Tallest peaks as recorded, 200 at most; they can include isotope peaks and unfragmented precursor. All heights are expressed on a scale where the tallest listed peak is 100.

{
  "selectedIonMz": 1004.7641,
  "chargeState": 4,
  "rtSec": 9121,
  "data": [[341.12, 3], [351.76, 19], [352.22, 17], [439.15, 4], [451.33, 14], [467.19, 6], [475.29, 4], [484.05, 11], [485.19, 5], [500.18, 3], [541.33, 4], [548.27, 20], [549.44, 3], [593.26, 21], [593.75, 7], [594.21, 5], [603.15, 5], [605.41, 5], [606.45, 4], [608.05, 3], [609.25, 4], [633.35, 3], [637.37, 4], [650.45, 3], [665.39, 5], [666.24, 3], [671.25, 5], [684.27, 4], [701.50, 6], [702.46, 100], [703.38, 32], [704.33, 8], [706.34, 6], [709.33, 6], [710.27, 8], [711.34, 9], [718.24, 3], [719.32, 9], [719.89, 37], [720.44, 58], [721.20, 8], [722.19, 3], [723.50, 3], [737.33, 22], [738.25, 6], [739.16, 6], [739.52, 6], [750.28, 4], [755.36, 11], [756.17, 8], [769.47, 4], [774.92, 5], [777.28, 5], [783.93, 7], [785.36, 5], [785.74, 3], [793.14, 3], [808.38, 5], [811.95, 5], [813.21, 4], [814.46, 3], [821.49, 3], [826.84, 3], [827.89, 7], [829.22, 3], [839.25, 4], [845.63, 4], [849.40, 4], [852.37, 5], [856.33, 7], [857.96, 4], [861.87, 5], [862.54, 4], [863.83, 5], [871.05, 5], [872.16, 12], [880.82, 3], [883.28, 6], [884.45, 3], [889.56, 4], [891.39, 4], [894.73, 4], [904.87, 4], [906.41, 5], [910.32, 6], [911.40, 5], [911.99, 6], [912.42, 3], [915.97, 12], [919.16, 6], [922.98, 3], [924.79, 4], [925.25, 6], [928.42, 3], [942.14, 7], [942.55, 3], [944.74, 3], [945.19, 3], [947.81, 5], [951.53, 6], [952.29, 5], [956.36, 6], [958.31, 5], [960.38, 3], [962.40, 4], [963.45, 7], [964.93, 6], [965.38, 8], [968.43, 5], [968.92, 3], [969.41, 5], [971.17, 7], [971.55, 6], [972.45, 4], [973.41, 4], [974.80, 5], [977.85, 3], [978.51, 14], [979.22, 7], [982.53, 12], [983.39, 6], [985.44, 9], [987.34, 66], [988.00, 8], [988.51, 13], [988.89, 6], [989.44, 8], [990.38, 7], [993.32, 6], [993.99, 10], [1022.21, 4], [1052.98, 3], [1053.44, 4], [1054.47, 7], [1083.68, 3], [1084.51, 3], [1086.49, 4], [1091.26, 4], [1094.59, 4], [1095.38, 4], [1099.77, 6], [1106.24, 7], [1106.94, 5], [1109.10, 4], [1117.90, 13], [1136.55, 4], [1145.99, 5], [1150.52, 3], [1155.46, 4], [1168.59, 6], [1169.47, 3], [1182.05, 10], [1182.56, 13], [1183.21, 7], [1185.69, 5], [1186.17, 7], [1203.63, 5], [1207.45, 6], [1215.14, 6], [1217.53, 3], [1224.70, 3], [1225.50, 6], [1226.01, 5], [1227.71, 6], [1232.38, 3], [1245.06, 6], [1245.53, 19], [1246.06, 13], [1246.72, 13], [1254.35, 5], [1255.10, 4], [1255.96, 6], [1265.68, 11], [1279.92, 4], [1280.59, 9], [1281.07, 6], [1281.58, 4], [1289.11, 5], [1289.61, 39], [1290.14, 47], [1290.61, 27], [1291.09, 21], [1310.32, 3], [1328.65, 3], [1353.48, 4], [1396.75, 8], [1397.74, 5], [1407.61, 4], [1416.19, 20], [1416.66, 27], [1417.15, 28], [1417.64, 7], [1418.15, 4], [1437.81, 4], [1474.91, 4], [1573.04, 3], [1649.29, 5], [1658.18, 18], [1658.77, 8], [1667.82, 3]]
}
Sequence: (ac)-AAGVEAAAEVAATEIK(tmtpro)M(ox)EEESGAPGVPSGNGAPGPK(tmtpro)
Probability: 0.90
Formula: C159[13C]14H281N41[15N]4O61S
Calculated mass: 4015.0341 Da
Precursor mass error: -1.7 ppm
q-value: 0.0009
Organism: Homo sapiens
Precursor neutral mass: 4015.027 Da
Stretches of unproven order: A1-V4, E5-A6, A7-A11, A12-I15, K16-E19, S21-A23, P24-V26, P27-A32
Labelled peaks: {"451.33": "y1", "548.27": "y2", "605.41": "y3", "702.46": "y4", "351.76": "y4^2+", "1185.69": "y10", "593.26": "y10^2+", "719.89": "y13^2+", "341.12": "b4", "541.33": "b6", "982.53": "b11", "1396.75": "b15", "1117.90": "b19^2+", "1182.56": "b20^2+", "1289.61": "b23^2+", "1416.66": "b26^2+", "1265.68": "b14-H2O", "1280.59": "b23-H2O^2+", "755.36": "y14^2+ or y5-H2O", "549.44": "y2 iso1", "703.38": "y4 iso1", "983.39": "b11 iso1", "1397.74": "b15 iso1"}

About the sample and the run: The sample was sourced from Homo sapiens. Enzyme: trypsin. MS/MS fragmentation: CID. MS2 resolution: low (0.5 m/z tolerance).